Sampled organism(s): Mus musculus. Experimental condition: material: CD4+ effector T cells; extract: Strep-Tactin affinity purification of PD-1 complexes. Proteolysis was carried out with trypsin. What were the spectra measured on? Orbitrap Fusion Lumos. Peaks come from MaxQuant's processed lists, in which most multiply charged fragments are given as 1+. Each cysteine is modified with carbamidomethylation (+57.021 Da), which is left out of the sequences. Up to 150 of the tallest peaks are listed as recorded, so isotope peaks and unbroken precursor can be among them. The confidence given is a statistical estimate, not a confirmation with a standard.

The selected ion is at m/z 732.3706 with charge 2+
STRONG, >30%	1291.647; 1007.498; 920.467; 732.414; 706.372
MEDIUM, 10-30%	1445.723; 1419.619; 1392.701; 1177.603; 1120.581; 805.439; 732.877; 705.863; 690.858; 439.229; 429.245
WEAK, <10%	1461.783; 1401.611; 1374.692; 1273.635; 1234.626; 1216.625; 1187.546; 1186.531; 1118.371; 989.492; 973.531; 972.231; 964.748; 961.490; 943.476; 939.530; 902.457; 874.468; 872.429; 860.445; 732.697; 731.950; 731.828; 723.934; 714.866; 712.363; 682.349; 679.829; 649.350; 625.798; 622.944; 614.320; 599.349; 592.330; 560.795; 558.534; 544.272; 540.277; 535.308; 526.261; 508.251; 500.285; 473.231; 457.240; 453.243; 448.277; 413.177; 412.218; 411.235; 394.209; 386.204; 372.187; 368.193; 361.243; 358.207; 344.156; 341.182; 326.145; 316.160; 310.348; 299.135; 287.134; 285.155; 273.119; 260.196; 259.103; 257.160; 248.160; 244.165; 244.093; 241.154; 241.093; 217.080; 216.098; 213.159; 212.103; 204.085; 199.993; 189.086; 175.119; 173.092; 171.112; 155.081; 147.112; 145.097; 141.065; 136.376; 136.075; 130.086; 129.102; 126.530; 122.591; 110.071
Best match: ATGGGLSS(fo)VGGGSSTIK [90%]
PTMs: formylation on S8
Formula: C59H102N18O25
Precursor mass error: +0.2 ppm
Matched intensity: 65%
Bonds covered: 16 of 16
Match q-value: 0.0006
Source protein: Keratin, type II cytoskeletal 6B (KRT6B, P04259)
Species: Homo sapiens
Measured neutral mass: 1462.727 Da
Order taken from the database: none
Labelled peaks: 129.102 (y1-H2O), 130.086 (y1-NH3), 145.097 (a2), 147.112 (y1), 155.081 (b2-H2O), 171.112 (internal-GL), 173.092 (b2), 189.086 (internal-ST), 212.103 (b3-H2O), 216.098 (internal-TGG), 259.103 (internal-GGGS), 260.196 (y2), 273.119 (internal-TGGG), 285.155 (internal-GGGL), 287.134 (b4), 316.160 (a5), 326.145 (b5-H2O), 344.156 (b5), 361.243 (y3), 429.245 (a6), 439.229 (b6-H2O), 448.277 (y4), 457.240 (b6), 526.261 (b7-H2O), 535.308 (y5), 544.272 (b7), 560.795 (y12²⁺), 592.330 (y6), 649.350 (y7), 706.372 (y8), 805.439 (y9), 902.457 (y10-H2O), 920.467 (y10), 989.492 (y11-H2O), 1007.498 (y11), 1120.581 (y12), 1177.603 (y13), 1186.531 (b15-H2O), 1216.625 (y14-H2O), 1234.626 (y14), 1273.635 (y15-H2O), 1291.647 (y15), 1374.692 (y16-H2O), 1392.701 (y16)